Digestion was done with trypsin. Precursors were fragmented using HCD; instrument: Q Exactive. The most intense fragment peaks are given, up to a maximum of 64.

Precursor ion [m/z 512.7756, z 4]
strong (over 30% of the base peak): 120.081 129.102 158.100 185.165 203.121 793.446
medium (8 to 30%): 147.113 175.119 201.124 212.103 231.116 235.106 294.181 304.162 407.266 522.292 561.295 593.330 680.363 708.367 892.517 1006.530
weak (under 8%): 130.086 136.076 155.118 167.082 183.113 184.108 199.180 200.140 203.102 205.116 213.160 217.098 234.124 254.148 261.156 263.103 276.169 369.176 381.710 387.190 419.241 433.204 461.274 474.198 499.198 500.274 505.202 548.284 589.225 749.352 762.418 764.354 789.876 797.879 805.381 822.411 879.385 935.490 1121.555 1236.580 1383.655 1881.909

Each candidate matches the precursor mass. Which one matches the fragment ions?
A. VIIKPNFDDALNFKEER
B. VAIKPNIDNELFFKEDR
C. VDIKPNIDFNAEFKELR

A, that is, VIIKPNFDDALNFKEER. Series b and y, matched ions: 14 for A, 1 for B and 2 for C.

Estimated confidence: secure, 99%
Marked peaks:
imm. F	120.081
y1	175.119
a2	185.165
b2	213.160
y2	304.162
internal KEE-H2O	369.176
internal KEE	387.190
y3	433.204
internal PNFD	474.198
y4	561.295
internal PNFDD	589.225
y5	708.367
y12++	749.352
y13++	797.879
y6-NH3	805.381
y6	822.411
y7	935.490
y8	1006.530
y9	1121.555
y10	1236.580
y11	1383.655